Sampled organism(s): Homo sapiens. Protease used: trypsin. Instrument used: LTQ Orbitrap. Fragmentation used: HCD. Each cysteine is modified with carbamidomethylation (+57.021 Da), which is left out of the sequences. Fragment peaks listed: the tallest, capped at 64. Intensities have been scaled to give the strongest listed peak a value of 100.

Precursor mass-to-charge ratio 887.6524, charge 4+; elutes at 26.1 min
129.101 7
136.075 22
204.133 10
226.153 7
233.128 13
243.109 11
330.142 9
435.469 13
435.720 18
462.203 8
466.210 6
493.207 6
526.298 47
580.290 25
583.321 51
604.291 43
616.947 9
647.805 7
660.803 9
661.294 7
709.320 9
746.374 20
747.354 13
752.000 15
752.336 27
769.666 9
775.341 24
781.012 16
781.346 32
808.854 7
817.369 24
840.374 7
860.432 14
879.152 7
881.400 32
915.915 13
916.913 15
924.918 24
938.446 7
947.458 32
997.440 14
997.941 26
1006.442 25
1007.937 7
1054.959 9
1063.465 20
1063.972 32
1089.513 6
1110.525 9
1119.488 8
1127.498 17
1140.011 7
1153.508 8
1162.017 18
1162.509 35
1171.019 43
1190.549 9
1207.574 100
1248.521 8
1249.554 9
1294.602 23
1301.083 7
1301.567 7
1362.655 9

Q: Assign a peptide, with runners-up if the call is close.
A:
1. KPSYGSGYQSHQGQQQSYNQSPYSNYGPPQGK (0.99)

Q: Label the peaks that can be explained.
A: 204.133 y2, 526.298 y5, 583.321 y6, 746.374 y7, 860.432 y8, 947.458 y9, 1110.525 y10, 1207.574 y11, 604.291 y11²⁺, 1294.602 y12, 647.805 y12²⁺, 226.153 b2, 840.374 b8, 660.803 b12²⁺, 817.369 b15²⁺, 881.400 b16²⁺, 924.918 b17²⁺, 616.947 b17³⁺, 1006.442 b18²⁺, 1063.465 b19²⁺, 709.320 b19³⁺, 1127.498 b20²⁺, 752.000 b20³⁺, 1171.019 b21²⁺, 781.012 b21³⁺, 1301.083 b23²⁺, 129.101 y1-H2O, 1190.549 y11-NH3, 808.854 b15-NH3²⁺, 915.915 b17-H2O²⁺, 997.440 b18-H2O²⁺, 997.941 b18-NH3²⁺, 1054.959 b19-NH3²⁺, 1162.017 b21-H2O²⁺, 1162.509 b21-NH3²⁺, 243.109 internal NQ, 330.142 internal NQS, 493.207 internal QSYN, 136.075 Y immonium, 752.336 b20³⁺+i, 781.346 b21³⁺+i, 1063.972 b19²⁺+i

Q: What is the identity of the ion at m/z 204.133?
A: The signal at m/z 204.133 corresponds to y2, namely the last 2 residues (GK), charge 1+.

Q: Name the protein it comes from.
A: Interleukin enhancer-binding factor 3 (ILF3, Q12906), residues 742 to 773.

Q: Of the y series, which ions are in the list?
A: y2, y5, y6, y7, y8, y9, y10, y11 and y12.

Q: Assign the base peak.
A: m/z 1207.574 is y11: the last 11 residues (PYSNYGPPQGK), charge 1+.